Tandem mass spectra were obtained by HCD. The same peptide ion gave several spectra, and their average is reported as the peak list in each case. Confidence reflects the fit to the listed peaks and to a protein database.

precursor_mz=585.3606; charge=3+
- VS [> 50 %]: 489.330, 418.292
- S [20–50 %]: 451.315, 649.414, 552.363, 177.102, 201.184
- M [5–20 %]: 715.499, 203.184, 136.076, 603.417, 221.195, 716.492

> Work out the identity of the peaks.
  451.32 y1+
  552.36 y2+
  649.41 y3+
  418.29 b1+
  489.33 b2+
  715.50 b4+
  716.49 b4+ iso1

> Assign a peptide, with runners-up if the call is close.
  (itraq8)-LALLAGFDPTK(itraq8) (99%)

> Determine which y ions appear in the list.
y1, y2 and y3.

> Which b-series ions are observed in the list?
b1, b2 and b4.